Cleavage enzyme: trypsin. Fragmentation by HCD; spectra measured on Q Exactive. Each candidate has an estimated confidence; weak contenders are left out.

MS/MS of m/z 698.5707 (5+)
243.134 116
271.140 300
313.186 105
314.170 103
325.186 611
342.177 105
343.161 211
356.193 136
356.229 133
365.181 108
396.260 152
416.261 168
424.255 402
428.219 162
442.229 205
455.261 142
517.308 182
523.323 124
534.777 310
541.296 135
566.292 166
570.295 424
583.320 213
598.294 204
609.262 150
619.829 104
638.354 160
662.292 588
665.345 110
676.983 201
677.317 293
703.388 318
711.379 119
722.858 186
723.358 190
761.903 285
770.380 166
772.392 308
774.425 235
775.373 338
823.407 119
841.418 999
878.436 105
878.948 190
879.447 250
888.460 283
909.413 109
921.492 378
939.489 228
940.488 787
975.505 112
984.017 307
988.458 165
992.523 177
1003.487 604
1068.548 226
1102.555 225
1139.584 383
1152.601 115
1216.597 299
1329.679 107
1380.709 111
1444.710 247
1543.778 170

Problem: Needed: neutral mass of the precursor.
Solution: 3487.817 Da, where the mass equals 5 times (m/z − 1.00728).

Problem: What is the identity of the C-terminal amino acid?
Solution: The residue is lysine (K).

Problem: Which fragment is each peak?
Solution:
ion	m/z
y6	662.292
y7	775.373
y8	888.460
y9	1003.487
y10	1102.555
y11	1216.597
y12	1329.679
y12^2	665.345
y13	1444.710
y13^2	722.858
y14	1543.778
y14^2	772.392
y16^2	878.948
y18^2	984.017
b7	770.380
b8	841.418
b9	940.488
b10	1068.548
b10^2	534.777
b11	1139.584
b11^2	570.295
b12^2	619.829
b15^2	761.903
y6-CH4SO	598.294
y7-CH4SO	711.379
y9-CH4SO	939.489
y11-CH4SO	1152.601
y13-CH4SO	1380.709
y18-NH3^2	975.505
b8-H2O	823.407
int. VGN	271.140
int. NVV	313.186
int. VVD	314.170
int. NIP	325.186
int. AVGN	342.177
int. DLN	343.161
int. QAVG	356.193
int. PINV	424.255
int. VDLN	442.229
int. PINVV	523.323
int. PINVVD	638.354
y13^2 iso1	723.358
y16^2 iso1	879.447

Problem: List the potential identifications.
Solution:
- GVIFHTDAVQAVGNIPINVVDLNVDLLSM[Oxidation]SGHK: confident, 99%

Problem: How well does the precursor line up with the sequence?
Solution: The calculated m/z is 698.5699, so the error is +1.1 ppm.